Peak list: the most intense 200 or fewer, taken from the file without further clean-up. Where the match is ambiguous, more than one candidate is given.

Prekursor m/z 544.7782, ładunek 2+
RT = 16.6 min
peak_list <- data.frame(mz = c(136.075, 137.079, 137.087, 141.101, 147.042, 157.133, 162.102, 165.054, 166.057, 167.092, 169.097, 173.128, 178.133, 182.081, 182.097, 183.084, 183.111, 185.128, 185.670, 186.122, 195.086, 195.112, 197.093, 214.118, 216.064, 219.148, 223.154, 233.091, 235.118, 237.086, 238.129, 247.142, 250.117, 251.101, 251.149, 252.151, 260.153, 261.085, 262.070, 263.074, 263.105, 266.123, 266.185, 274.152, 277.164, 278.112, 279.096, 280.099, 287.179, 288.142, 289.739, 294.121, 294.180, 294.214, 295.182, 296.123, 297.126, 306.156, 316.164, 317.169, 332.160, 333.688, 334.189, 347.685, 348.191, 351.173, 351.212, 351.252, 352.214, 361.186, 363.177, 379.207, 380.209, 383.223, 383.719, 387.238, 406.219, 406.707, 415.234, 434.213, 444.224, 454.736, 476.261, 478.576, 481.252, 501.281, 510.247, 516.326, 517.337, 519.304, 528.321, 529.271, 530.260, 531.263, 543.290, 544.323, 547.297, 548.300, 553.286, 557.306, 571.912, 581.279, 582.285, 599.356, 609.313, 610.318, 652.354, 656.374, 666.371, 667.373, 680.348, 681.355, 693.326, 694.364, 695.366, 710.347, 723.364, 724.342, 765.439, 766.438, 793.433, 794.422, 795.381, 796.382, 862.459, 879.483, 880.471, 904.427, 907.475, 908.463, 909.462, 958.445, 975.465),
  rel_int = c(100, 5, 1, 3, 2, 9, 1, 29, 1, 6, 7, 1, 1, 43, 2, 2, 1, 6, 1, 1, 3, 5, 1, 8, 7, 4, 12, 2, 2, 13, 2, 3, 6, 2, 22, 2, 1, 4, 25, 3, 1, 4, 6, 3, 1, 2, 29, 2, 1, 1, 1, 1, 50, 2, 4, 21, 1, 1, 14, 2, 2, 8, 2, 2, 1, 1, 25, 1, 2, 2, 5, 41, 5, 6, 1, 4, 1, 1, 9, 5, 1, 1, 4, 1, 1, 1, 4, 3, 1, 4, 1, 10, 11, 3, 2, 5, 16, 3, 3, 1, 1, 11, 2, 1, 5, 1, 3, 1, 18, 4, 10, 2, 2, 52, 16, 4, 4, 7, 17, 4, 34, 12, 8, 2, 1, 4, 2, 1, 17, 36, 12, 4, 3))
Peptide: IAGHPAFVNY
Probability: 99%
Elemental formula: C52H73N13O13
Explained intensity: 59%
Bonds covered: 8 of 9
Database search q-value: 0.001
Protein match: Heterogeneous nuclear ribonucleoprotein L (Hnrnpl, Q8R081)
Species: Mus musculus
Precursor neutral mass: 1087.542 Da
Fragment assignments:
* 182.081 = y(1)
* 296.123 = y(2)
* 710.347 = y(6)
* 904.427 = y(8)
* 975.465 = y(9)
* 185.128 = b(2)
* 379.207 = b(4)
* 476.261 = b(5)
* 547.297 = b(6)
* 274.152 = b(6) 2+
* 694.364 = b(7)
* 347.685 = b(7) 2+
* 793.433 = b(8)
* 907.475 = b(9)
* 278.112 = y(2)-H2O
* 279.096 = y(2)-NH3
* 693.326 = y(6)-NH3
* 958.445 = y(9)-NH3
* 157.133 = a(2)
* 351.212 = a(4)
* 519.304 = a(6)
* 666.371 = a(7)
* 765.439 = a(8)
* 879.483 = a(9)
* 141.101 = int(PA-CO)
* 167.092 = int(GH-CO)
* 169.097 = int(PA)
* 186.122 = int(VN-CO)
* 195.086 = int(GH)
* 214.118 = int(VN)
* 219.148 = int(FV-CO)
* 235.118 = int(HP)
* 247.142 = int(FV)
* 266.123 = int(AGH)
* 306.156 = int(HPA)
* 316.164 = int(PAF)
* 361.186 = int(FVN)
* 363.177 = int(AGHP)
* 415.234 = int(PAFV)
* 529.271 = int(PAFVN)
* 136.075 = imm(Y)
* 137.079 = imm(Y) 13C
* 183.084 = y(1) 13C
* 280.099 = y(2)-NH3 13C
* 297.126 = y(2) 13C
* 317.169 = int(PAF) 13C
* 348.191 = b(7) 2+ 13C
* 352.214 = a(4) 13C
* 380.209 = b(4) 13C
* 548.300 = b(6) 13C
* 667.373 = a(7) 13C
* 695.366 = b(7) 13C
* 766.438 = a(8) 13C

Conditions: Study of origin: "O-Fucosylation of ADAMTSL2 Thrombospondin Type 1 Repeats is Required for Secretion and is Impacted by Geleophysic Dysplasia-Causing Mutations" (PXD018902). Derived from Mus musculus. The peptides come from proteins digested with chymotrypsin. Spectra were recorded on Q Exactive using HCD fragmentation.